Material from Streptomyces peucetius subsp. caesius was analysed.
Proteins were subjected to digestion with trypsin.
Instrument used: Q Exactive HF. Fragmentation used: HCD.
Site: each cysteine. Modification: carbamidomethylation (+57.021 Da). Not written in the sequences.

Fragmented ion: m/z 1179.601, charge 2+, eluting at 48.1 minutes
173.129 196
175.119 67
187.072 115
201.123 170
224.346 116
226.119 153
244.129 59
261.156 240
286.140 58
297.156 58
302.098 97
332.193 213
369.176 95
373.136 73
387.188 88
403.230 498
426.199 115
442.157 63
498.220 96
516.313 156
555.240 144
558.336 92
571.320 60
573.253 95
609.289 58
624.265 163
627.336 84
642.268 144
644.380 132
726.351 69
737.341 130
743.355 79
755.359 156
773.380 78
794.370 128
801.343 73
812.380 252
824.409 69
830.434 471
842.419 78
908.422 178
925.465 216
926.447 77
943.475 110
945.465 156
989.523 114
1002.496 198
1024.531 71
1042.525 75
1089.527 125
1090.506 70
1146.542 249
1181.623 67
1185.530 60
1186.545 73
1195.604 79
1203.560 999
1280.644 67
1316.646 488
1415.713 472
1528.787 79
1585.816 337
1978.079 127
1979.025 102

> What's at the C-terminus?
Lysine (K)

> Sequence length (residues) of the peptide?
Residues: 25.

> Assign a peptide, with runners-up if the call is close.
TVADEGSLGIVIGGSGN(+0.98)GEQIAANK
Certainty: 99%

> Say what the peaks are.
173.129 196 a2
175.119 67 none
187.072 115 int. AD
201.123 170 b2
224.346 116 none
226.119 153 none
244.129 59 y2-NH3
261.156 240 y2
286.140 58 int. VAD
297.156 58 none
302.098 97 int. DEG
332.193 213 y3
369.176 95 b4-H2O
373.136 73 int. ADEG
387.188 88 b4
403.230 498 y4
426.199 115 none
442.157 63 none
498.220 96 b5-H2O
516.313 156 y5
555.240 144 b6-H2O
558.336 92 none
571.320 60 none
573.253 95 b6
609.289 58 none
624.265 163 none
627.336 84 none
642.268 144 b7-H2O
644.380 132 none
726.351 69 none
737.341 130 none
743.355 79 none
755.359 156 b8-H2O
773.380 78 none
794.370 128 none
801.343 73 none
812.380 252 b9-H2O
824.409 69 none
830.434 471 y8
842.419 78 none
908.422 178 none
925.465 216 b10-H2O
926.447 77 none
943.475 110 b10
945.465 156 y9
989.523 114 none
1002.496 198 none
1024.531 71 b11-H2O
1042.525 75 none
1089.527 125 y11
1090.506 70 none
1146.542 249 y12
1181.623 67 none
1185.530 60 none
1186.545 73 y13-NH3
1195.604 79 none
1203.560 999 y13
1280.644 67 none
1316.646 488 y14
1415.713 472 y15
1528.787 79 y16
1585.816 337 y17
1978.079 127 none
1979.025 102 none

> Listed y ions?
y2, y3, y4, y5, y8, y9, y11, y12, y13, y14, y15, y16 and y17.

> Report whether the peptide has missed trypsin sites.
No.

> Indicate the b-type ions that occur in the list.
b2, b4, b6 and b10.